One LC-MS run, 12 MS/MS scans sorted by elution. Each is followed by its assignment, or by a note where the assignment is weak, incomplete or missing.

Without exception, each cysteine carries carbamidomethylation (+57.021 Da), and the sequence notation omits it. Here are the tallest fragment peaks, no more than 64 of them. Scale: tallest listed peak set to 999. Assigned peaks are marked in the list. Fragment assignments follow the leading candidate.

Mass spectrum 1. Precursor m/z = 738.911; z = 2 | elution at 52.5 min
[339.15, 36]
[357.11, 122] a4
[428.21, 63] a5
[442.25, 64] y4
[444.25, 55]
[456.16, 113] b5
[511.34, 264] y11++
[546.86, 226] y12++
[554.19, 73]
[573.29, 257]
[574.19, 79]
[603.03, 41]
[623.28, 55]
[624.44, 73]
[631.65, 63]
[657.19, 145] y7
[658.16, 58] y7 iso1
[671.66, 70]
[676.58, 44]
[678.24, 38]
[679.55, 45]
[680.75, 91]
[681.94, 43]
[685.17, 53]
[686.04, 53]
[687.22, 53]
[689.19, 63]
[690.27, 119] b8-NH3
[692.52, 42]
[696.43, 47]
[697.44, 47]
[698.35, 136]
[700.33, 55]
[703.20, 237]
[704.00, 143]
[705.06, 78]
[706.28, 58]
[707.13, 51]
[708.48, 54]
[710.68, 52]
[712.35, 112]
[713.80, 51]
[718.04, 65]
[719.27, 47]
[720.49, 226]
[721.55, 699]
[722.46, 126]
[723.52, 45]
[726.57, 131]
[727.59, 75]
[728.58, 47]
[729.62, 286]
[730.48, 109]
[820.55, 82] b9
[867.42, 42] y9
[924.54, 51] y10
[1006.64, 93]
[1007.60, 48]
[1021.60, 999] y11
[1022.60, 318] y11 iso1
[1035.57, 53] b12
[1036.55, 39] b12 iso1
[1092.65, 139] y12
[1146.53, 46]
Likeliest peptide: VN(+0.98)GIAPGPIGGTPGLR (confidence 95%)
Order not shown by the fragments: V1-I4, P8-I9, G10-T12, P13-R16

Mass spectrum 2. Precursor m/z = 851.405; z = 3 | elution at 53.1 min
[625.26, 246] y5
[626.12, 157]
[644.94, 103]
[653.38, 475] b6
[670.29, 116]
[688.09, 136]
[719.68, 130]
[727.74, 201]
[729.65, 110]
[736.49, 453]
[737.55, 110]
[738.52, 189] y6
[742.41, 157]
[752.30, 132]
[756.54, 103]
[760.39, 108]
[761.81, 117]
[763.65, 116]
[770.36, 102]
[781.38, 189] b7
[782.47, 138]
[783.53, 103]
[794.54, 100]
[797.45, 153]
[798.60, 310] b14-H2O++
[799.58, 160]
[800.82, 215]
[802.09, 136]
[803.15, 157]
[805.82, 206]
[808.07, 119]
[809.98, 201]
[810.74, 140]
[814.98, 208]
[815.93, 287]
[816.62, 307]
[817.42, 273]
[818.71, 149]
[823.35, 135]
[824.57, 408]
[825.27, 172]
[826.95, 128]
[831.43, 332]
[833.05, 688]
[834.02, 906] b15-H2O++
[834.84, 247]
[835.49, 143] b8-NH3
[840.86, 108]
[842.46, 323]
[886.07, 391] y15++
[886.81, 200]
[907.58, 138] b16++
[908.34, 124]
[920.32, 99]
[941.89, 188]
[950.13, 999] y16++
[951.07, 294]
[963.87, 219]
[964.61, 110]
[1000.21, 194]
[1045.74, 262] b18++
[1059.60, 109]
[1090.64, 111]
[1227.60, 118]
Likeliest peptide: LAQQLVQAGCQQQCAEIYSEAR isolated at M+1 (confidence 35%); else another sequence or form (confidence 65%)

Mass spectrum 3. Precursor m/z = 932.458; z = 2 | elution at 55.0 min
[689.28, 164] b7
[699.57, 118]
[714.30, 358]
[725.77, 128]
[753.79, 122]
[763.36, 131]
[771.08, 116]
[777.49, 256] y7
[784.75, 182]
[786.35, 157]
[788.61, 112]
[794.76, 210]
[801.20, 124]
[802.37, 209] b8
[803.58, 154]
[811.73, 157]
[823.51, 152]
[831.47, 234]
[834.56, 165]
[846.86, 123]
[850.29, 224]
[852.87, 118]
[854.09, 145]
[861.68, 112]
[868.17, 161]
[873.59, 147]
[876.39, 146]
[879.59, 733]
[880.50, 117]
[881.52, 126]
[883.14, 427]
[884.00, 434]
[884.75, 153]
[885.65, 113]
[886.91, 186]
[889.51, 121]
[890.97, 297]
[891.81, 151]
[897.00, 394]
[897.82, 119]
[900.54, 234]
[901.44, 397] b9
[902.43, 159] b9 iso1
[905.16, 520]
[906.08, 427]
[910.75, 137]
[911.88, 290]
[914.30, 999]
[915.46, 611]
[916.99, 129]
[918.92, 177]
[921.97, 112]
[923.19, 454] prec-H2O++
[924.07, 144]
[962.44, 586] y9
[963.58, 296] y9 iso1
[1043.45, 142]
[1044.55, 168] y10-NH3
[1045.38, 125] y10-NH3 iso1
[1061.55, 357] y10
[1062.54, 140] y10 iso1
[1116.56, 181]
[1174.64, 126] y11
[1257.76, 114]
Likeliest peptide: GALCADTIVGQGNTTAWK isolated at M+1 (confidence 90%)
Order not shown by the fragments: G1-T7, G10-Q11, G12-K18

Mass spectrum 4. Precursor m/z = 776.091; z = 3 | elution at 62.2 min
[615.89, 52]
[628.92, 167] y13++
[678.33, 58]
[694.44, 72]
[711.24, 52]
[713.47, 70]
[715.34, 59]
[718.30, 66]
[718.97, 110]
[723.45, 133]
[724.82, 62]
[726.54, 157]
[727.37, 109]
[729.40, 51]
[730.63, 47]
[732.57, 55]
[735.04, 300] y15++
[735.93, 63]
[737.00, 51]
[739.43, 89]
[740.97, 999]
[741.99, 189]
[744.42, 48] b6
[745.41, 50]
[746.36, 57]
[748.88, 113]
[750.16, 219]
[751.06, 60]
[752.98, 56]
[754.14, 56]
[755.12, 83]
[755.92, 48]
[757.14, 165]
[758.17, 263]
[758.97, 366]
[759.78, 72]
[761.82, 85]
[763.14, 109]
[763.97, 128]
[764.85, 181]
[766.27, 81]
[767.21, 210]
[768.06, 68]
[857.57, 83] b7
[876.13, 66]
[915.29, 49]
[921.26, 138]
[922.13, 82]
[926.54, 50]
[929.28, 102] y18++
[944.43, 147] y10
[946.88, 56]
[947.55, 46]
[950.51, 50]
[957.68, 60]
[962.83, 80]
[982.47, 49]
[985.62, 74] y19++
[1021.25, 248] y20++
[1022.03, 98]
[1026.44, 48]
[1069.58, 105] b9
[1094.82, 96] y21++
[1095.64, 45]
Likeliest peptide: HFALFQIPDPSKPSGTVASVVK isolated at M+1 (confidence 99%)
Order not shown by the fragments: F5-Q6, P8-D9, P10-K12, P13-K22

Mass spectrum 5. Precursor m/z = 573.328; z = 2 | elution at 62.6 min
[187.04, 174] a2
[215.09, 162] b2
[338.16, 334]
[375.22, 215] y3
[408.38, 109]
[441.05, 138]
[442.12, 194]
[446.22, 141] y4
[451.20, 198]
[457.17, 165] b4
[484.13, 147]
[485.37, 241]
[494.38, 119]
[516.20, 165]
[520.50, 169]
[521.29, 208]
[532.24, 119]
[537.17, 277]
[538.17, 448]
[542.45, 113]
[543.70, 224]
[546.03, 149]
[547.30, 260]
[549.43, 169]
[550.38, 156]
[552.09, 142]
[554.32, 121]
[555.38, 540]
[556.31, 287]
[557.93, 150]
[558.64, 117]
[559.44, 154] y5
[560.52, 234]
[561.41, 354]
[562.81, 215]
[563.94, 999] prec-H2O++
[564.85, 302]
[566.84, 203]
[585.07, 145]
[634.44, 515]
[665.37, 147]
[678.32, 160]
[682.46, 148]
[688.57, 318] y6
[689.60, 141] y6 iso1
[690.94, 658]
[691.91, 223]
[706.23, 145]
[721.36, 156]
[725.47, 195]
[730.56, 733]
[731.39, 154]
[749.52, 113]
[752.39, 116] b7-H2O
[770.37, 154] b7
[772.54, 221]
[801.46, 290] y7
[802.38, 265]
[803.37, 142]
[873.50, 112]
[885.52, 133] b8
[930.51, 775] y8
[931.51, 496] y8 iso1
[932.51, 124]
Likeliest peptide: TLELELADLK isolated at M+1 (confidence 99%)
Order not shown by the fragments: T1-L2, L9-K10

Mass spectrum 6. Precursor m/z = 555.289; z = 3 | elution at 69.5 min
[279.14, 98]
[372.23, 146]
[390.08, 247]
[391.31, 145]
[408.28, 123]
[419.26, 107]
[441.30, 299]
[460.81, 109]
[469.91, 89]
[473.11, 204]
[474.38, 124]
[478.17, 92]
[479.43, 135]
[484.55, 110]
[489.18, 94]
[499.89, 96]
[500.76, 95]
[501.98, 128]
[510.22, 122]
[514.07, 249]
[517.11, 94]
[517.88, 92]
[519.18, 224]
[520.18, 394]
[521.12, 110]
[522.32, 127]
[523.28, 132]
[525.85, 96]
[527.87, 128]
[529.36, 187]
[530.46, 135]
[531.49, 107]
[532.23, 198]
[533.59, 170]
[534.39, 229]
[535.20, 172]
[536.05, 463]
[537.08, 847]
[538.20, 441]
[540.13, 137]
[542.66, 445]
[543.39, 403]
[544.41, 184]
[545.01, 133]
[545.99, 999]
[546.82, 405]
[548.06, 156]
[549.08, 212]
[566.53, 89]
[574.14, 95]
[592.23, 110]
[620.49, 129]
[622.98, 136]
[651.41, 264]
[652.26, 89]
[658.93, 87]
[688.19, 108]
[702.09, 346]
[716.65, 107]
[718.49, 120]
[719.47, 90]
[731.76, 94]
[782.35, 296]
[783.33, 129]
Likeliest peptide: no confident match

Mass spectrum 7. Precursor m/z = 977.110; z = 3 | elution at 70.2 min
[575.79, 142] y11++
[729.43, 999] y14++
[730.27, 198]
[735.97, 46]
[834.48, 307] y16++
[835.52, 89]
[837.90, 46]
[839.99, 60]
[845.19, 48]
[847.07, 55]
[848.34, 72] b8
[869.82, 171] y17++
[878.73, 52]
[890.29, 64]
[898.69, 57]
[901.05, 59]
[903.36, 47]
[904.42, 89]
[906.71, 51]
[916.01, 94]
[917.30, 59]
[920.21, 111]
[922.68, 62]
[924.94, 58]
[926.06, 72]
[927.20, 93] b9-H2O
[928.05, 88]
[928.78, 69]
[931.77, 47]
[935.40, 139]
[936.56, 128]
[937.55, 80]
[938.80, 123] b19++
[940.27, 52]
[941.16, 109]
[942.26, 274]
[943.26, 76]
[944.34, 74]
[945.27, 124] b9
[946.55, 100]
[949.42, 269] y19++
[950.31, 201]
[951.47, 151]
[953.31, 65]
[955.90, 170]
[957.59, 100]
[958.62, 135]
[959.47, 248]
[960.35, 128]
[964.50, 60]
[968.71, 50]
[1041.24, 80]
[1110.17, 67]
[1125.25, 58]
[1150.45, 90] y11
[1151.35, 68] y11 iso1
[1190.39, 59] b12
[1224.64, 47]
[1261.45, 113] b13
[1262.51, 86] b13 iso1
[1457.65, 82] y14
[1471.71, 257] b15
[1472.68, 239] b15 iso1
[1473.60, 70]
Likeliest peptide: TGALFNDEPSSAAPLPPLPGEDDESGCGK isolated at M+1 (confidence 90%)
Order not shown by the fragments: T1-E8, S11-A12, P14-L15, P16-L18, G20-K29

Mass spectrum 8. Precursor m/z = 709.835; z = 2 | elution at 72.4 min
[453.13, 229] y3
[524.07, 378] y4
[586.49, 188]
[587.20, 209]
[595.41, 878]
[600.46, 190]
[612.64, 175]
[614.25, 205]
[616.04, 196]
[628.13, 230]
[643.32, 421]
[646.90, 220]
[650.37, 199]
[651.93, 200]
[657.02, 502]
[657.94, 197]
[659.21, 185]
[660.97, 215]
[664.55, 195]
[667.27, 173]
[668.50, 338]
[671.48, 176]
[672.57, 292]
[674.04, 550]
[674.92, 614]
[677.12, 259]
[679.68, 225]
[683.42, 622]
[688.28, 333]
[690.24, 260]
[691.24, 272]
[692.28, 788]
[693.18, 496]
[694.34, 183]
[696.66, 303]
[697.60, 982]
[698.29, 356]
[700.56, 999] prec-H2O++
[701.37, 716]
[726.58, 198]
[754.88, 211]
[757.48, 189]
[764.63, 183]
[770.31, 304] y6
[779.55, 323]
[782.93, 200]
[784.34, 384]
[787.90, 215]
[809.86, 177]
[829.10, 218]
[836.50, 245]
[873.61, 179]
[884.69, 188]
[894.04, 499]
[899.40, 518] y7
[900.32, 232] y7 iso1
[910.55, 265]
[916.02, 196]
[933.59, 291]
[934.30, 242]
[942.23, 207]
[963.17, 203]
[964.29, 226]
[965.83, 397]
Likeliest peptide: INYQEFVAM(+15.99)MR isolated at M+1 (confidence 45%); else INYQEFVAMM(+15.99)R isolated at M+1 (confidence 45%)

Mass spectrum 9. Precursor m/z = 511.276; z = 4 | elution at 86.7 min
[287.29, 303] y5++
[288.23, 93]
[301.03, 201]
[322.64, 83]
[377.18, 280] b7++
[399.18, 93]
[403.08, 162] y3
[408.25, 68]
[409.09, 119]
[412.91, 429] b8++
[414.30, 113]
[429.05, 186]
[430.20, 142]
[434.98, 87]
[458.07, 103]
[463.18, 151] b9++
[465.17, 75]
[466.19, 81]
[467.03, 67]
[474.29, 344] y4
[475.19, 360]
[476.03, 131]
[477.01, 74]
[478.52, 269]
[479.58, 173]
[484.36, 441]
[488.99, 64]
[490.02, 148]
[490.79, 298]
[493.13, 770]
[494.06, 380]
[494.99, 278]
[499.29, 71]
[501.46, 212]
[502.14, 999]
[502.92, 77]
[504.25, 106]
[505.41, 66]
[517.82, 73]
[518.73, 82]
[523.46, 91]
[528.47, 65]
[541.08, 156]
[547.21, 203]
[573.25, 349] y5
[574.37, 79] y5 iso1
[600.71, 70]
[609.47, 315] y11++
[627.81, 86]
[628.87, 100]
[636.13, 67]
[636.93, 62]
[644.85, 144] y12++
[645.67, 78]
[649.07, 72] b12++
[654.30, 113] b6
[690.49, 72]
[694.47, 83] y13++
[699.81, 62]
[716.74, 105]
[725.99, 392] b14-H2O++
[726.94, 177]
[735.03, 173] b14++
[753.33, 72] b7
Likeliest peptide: DKIPAEVATEIETAVADLR isolated at M+1 (confidence 99%)
Order not shown by the fragments: D1-E6, E10-E12, T13-A14, D17-R19

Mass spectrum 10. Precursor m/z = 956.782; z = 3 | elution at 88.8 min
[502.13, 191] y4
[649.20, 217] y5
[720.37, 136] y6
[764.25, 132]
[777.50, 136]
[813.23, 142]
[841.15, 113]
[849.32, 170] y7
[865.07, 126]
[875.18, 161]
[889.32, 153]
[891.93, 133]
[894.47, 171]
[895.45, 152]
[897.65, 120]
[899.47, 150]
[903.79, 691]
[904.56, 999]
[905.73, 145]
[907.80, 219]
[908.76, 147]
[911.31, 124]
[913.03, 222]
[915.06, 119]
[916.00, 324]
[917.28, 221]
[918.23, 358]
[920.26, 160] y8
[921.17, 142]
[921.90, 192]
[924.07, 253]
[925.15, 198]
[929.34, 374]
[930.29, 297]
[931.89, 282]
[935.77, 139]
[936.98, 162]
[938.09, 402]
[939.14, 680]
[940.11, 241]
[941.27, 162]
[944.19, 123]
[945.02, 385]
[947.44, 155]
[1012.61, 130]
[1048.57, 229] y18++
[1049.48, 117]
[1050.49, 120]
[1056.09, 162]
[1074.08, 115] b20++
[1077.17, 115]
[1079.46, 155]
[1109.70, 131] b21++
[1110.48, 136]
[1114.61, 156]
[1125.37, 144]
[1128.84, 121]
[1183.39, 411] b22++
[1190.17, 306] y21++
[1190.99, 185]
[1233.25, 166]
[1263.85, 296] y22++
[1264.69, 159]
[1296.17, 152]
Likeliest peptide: GAIVFPSVYESSFQGFTEAEAFDPDR isolated at M+2 (confidence 90%)
Order not shown by the fragments: G1-V4, P6-V8, Y9-E18, D23-R26

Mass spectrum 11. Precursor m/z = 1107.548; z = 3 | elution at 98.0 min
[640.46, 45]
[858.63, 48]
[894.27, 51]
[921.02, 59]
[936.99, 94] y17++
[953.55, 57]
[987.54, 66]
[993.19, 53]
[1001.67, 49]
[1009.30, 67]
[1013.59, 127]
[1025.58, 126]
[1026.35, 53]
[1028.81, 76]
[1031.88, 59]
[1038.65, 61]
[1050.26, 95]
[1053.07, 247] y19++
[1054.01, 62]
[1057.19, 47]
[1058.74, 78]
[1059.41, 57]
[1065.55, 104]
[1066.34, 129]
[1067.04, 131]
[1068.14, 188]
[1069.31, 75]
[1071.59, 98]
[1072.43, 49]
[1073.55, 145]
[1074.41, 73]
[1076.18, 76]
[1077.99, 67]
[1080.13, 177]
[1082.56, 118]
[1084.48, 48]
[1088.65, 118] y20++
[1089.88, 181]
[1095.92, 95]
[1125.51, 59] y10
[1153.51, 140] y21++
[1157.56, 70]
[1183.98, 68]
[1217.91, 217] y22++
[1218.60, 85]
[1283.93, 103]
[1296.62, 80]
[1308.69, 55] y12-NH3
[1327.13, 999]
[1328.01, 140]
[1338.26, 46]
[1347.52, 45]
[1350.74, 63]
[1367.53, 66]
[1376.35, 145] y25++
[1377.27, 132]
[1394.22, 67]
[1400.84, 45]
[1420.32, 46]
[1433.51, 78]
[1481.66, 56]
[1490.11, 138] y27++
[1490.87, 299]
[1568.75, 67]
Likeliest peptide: AIGVDLVSMEEAMTTADFISLHMPLTPSTNK isolated at M+1 (confidence 90%)
Order not shown by the fragments: A1-V4, D5-L6, V7-M9, M13-T14, T15-L21, H22-K31

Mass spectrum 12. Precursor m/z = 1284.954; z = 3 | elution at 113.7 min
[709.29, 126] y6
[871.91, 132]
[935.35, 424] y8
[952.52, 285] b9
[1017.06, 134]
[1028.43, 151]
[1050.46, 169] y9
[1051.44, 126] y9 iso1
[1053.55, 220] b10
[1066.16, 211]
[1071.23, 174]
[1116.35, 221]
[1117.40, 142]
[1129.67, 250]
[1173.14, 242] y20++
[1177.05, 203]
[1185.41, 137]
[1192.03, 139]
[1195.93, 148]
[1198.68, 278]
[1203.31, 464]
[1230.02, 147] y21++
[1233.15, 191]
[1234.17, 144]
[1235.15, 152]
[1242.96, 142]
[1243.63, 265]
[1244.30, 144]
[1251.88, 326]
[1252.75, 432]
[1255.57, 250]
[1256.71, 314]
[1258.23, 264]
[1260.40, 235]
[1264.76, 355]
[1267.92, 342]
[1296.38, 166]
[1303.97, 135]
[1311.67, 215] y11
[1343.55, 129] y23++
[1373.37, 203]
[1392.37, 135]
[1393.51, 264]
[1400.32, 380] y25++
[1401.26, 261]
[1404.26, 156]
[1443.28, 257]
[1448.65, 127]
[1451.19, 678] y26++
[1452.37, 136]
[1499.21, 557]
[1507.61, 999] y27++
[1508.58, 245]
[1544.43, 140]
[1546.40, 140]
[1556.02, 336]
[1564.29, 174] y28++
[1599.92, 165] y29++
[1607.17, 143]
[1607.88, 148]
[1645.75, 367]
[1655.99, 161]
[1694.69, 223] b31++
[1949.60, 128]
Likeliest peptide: ANLQDLAILTGGEVITEELGM(+15.99)N(+0.98)LENFDPEMLGTCK (confidence 65%); else ANLQDLAILTGGEVITEELGM(+15.99)NLEN(+0.98)FDPEMLGTCK (confidence 10%); else ANLQDLAILTGGEVITEELGM(+15.99)NLENFDPEMLGTCK isolated at M+1 (confidence 10%); else another sequence or form (confidence 15%)

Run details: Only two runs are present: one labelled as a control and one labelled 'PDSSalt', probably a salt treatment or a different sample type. Proteins were subjected to digestion with trypsin. Peptide fragmentation: CID. The fragment scans are low resolution (about ±0.5 m/z).